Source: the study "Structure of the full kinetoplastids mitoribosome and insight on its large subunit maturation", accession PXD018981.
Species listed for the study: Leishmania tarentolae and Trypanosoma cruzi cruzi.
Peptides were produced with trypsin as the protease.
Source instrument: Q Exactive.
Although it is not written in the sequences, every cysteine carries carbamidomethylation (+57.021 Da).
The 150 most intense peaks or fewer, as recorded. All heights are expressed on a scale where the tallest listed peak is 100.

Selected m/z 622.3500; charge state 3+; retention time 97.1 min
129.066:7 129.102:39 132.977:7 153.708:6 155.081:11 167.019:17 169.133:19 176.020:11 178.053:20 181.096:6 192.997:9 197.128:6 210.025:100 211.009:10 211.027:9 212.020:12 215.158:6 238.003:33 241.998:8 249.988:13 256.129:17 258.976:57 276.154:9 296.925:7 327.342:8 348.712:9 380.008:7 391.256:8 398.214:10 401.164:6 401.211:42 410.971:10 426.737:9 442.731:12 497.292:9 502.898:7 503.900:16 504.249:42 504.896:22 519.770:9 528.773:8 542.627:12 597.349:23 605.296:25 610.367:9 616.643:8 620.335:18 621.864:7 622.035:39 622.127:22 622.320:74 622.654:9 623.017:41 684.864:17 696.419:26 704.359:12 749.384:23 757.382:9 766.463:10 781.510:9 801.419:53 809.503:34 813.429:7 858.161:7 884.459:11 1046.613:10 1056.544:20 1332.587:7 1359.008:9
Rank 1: AKLFHVIPGTPVTPMEK
Estimated probability: 0.99
Modified residues: none | Mass error: +0.1 ppm | Share of listed intensity explained: 33% | Bonds covered: 8 of 16 | Order not fixed by the main ion series: A1-H5, P8-T10, P14-M15, E16-K17
Fragment matches:
- 276.154: y2
- 504.249: y4
- 605.296: y5
- 704.359: y6
- 801.419: y7
- 401.211: y7++
- 1056.544: y10
- 528.773: y10++
- 597.349: b5
- 696.419: b6
- 348.712: b6++
- 809.503: b7
- 129.102: y1-H2O
- 884.459: y8-H2O
- 442.731: y8-H2O++
- 519.770: y10-H2O++
- 1046.613: b10-H2O
- 781.510: a7
- 256.129: internal PGT